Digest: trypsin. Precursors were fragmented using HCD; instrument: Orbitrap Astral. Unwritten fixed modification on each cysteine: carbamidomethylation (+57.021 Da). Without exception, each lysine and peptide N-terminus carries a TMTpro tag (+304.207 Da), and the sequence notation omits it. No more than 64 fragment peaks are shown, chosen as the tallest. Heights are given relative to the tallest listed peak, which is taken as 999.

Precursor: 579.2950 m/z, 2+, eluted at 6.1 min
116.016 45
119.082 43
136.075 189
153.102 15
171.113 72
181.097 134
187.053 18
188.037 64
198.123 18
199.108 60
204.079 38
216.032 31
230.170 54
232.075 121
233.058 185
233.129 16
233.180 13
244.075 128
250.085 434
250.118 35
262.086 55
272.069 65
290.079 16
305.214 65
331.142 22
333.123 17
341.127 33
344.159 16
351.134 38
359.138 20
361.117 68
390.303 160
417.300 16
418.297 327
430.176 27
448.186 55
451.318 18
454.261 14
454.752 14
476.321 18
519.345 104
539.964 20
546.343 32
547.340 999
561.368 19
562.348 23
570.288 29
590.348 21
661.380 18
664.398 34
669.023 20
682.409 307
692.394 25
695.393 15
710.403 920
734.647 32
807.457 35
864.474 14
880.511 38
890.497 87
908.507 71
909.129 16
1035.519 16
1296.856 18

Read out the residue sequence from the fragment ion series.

Precursor m/z 579.2950 at 2+ works out to 1156.575 Da neutral mass.

y ions, from the C-terminus, starting at water plus a proton (19.018):
y2 250.085: +231.067 = a gap that fits A + C(+57.02) (order open)
y3 351.134: +101.049 = T
y4 448.186: +97.052 = P
Step from the last y ion to MH+: 709.40 = a gap, not read here

b series read N-terminus first; origin at a proton (1.007):
b1 418.297: +417.290 = L/I with the terminal +304.21
b2 547.340: +129.043 = E
b3 710.403: +163.063 = Y
b4 807.457: +97.054 = P
b5 908.507: +101.050 = T
From the last b ion to the whole peptide (MH+ - H2O): 231.07 = a gap that fits A + C(+57.02) (order open)

Sequence with mass gaps: LEYPT[231.067]. L is written for L/I.

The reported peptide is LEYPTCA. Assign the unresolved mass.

- C(cam)A: calculated 231.068, observed 231.067
The peptide's calculated mass is 1156.576 Da.

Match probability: 0.95
Assignments: y2 +CA (250.085) | y3 +T (351.134) | y4 +P (448.186) | b1 +L (418.297) | b2 +E (547.340) | b3 +Y (710.403) | b4 +P (807.457) | b5 +T (908.507) | y2-H2O (232.075) | y3-H2O (333.123) | y4-H2O (430.176) | b3-H2O (692.394) | b5-H2O (890.497) | a1 (390.303) | a2 (519.345) | a3 (682.409) | a5 (880.511) | precursor-H2O++ (570.288) | int. PT-CO (171.113) | int. PT-H2O (181.097) | int. PT (199.108) | int. TC-H2O (244.075) | int. TC (262.086) | int. PTC-H2O (341.127) | int. PTC (359.138) | Imm-Y (136.075) | cleaved tag (305.214)